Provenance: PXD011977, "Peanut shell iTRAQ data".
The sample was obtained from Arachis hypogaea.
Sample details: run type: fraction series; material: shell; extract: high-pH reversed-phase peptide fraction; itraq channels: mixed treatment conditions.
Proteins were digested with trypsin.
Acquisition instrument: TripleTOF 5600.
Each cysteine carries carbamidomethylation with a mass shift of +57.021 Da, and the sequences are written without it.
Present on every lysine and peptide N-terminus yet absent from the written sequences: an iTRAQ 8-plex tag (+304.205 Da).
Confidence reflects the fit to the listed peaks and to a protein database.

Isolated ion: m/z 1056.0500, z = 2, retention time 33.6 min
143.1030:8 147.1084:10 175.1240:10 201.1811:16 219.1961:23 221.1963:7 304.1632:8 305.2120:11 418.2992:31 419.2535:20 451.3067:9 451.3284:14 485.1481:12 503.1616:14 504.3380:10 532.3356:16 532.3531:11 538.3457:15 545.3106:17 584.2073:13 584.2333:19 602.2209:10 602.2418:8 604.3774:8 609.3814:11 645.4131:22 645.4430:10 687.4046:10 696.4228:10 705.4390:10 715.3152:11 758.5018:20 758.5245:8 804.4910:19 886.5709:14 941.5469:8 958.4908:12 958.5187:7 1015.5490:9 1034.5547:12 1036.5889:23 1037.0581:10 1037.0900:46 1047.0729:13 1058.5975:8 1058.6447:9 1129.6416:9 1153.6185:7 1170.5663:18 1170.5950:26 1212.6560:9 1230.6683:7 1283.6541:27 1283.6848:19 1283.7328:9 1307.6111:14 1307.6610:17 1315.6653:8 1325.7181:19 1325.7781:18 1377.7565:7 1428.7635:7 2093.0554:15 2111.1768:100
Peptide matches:
1. IWTVHPDNIADQLER [high, 99%]
Molecular formula: C87[13C]7H147N26[15N]O28
Mass error: -12.3 ppm
Protein match: Phospholipase A-2-activating protein (Ahy_B03g068150, A0A445A8S8)
Protein's organism: Arachis hypogaea
Order taken from the database: T3-V4, P6-D7, N8-D11, Q12-L13, E14-R15
Peaks accounted for:
304.1632 y(2) +ER
545.3106 y(4) +QL
958.4908 y(8)
1170.5663 y(10) +PD
1307.6111 y(11) +H
418.2992 b(1) +I
604.3774 b(2) +W
804.4910 b(4) +TV
941.5469 b(5) +H
1153.6185 b(7) +PD
687.4046 b(3)-H2O
1047.0729 p-H2O^2+
305.2120 cleaved tag